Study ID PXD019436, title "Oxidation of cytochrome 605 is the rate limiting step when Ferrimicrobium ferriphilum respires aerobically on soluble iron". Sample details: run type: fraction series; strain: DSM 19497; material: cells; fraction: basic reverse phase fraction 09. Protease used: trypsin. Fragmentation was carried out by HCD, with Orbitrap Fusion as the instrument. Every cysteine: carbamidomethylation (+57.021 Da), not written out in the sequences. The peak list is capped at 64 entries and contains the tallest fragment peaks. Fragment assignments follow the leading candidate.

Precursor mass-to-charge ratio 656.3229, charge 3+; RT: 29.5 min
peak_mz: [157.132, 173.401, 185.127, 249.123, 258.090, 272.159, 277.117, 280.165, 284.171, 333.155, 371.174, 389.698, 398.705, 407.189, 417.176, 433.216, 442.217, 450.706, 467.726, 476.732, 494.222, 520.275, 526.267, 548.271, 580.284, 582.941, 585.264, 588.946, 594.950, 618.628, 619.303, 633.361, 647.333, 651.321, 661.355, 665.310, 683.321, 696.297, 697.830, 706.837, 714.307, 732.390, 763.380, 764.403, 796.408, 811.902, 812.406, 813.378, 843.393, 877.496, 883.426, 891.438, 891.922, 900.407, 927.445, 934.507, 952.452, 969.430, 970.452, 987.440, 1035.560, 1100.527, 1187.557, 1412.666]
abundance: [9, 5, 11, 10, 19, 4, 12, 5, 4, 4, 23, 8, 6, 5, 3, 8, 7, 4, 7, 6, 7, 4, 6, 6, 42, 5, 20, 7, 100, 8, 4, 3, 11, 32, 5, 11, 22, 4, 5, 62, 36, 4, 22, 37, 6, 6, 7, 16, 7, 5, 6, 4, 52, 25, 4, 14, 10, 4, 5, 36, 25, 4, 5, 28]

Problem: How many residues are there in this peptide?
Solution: Residue count: 19.

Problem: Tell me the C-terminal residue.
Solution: Lysine, symbol K.

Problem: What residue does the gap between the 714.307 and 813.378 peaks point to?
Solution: The step is 99.071; valine (V) has residue mass 99.068 and matches it.

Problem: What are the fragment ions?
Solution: 284.171 -> y2 +HK, 585.264 -> y5 +GDE, 714.307 -> y6 +E, 813.378 -> y7 +V, 407.189 -> y7^2, 900.407 -> y8 +S, 450.706 -> y8^2, 987.440 -> y9 +S, 494.222 -> y9^2, 1100.527 -> y10 +L, 1187.557 -> y11 +S, 1412.666 -> y14 +PGA, 706.837 -> y14^2, 763.380 -> y15^2 +L, 843.393 -> y16^2 +C, 891.922 -> y17^2 +P, 594.950 -> y17^3, 927.445 -> y18^2 +A, 618.628 -> y18^3, 185.127 -> b2 +IA, 442.217 -> b4 +PC, 696.297 -> y6-18, 969.430 -> y9-18, 697.830 -> y14-18^2, 157.132 -> a2, 258.090 -> internal PC, 272.159 -> internal ASL, 371.174 -> internal PCL

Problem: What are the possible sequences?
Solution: IAPCLPGASLSSVEGDEHK
ID confidence: 99%